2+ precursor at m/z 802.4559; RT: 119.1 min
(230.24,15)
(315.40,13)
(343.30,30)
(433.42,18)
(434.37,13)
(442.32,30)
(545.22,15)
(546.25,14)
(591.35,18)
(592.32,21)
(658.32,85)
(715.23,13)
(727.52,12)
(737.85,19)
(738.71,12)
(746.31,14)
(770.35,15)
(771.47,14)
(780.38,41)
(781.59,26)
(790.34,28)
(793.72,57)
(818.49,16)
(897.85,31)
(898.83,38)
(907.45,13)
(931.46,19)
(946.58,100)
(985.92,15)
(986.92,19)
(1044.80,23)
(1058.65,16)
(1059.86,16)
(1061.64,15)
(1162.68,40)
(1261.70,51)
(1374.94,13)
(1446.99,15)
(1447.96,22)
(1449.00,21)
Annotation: y8 = 946.58, b4 = 658.32, precursor-H2O²⁺ = 793.72, y11 = 1261.70, y10 = 1162.68, b2 = 442.32, b1 = 343.30, b6 = 931.46, b5 = 818.49, y9 = 1061.64, a1 = 315.40
Suggested sequence: [TMT6plex]-LVTDC[Carbamidomethyl]LLTGNLR (very high)
Elemental formula: C66[13C]4H123N18[15N]O21S | Calculated mass: 1602.8966 Da | Bond coverage: 6 of 11 | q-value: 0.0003 | Neutral mass: 1602.897 Da | Residues the ladder does not order: L7-R12

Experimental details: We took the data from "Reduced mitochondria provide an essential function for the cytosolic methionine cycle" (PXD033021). The material is from Paratrimastix pyriformis. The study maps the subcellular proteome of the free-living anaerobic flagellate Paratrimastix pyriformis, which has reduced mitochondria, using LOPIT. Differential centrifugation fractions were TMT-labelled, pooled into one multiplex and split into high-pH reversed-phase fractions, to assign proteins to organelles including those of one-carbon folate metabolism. Conditions of this sample: material: cells; tmt channels: differential centrifugation subcellular fractions (LOPIT). The proteins had been digested by trypsin. Measured on Orbitrap Fusion (CID). Fragment masses are of low resolution, good to about 0.5 m/z.